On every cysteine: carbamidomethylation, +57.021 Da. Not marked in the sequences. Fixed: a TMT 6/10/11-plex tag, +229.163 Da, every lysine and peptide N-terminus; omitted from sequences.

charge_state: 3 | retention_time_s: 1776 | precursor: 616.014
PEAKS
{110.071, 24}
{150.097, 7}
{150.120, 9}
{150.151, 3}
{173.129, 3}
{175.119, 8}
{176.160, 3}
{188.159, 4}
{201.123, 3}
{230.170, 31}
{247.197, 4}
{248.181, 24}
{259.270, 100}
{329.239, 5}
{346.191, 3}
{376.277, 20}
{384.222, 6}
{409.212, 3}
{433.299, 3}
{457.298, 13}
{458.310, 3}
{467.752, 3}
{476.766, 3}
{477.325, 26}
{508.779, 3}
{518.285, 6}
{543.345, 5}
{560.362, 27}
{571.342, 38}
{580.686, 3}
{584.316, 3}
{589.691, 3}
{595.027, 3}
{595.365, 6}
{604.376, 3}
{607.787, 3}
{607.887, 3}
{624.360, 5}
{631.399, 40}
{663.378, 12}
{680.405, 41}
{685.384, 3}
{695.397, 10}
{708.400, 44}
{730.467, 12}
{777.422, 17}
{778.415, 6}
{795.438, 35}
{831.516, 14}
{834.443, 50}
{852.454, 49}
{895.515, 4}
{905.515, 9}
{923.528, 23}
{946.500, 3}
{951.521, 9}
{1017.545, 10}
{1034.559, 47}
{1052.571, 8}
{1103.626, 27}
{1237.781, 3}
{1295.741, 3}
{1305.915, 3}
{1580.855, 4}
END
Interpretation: VQNHSGVTVAM[+15.9949]TK
Chance of being right: 99%
Modified residues: oxidation on M11 | Chemical formula: C73[13C]8H138N20[15N]2O24S | Backbone bonds with an ion: 12 of 12 | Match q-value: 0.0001 | Protein's organism: Bacillus subtilis | Precursor neutral mass: 1845.020 Da
Assignments:
834.443 → b6-18
852.454 → b6
1034.559 → b8-18
708.400 → b4
680.405 → a4
631.399 → y4-64
571.342 → b3
795.438 → b5
230.170 → tag ion
560.362 → y3-64
477.325 → y2
110.071 → immonium H
923.528 → a7
376.277 → y1
777.422 → b5-18
831.516 → y6-64
457.298 → b2
730.467 → y5-64
695.397 → y4
951.521 → b7
1052.571 → b8
329.239 → b1
624.360 → y3
543.345 → a3
895.515 → y6
173.129 → internal-VT-28
201.123 → internal-VT
467.752 → b7-17^2
346.191 → b4-17^2

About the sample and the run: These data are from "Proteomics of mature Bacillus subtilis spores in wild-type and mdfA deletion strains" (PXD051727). Sample origin: Bacillus subtilis PY79. Spores lysed in 8 M urea, reduced with TCEP, alkylated with chloroacetamide, digested with LysC and trypsin, C18 desalted, TMT10plex labelled, high-pH reversed-phase fractionated into 8 fractions; nano-UPLC C18 with Orbitrap Fusion Lumos HCD data-dependent acquisition. Sample conditions: strain: PY79; material: mature spores; extract: high pH reversed-phase peptide fraction; fraction: 6. Proteolytic enzyme: trypsin.